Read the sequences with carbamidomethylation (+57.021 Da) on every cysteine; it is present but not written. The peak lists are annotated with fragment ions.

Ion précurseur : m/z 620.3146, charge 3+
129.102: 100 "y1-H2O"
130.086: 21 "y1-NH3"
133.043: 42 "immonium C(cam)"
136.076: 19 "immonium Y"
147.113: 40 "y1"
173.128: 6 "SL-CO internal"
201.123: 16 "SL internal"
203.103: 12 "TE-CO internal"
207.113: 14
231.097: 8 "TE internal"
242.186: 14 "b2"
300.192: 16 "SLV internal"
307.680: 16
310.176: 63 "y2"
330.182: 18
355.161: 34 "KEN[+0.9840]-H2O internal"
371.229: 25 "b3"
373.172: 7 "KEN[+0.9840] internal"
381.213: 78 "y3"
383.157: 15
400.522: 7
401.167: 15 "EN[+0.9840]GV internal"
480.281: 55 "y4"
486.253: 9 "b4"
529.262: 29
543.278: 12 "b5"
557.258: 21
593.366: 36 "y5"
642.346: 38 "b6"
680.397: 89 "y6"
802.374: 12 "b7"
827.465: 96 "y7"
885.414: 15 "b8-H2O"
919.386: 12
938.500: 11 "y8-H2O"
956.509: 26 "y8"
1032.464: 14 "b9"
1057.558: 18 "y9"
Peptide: IKEN[+0.9840]GVCTEFSLVAYK
Conf.: near certain
Competing matches: nothing close
Formula: C83H131N19O27S
Explained intensity: 88%
Bond coverage: 14 of 15
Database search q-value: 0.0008
Order not fixed by the main ion series: I1-K2

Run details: The sample was sourced from Rattus norvegicus. Sample conditions: method: nanoLC-MS/MS, data-dependent acquisition, label-free. Proteolytic enzyme: trypsin.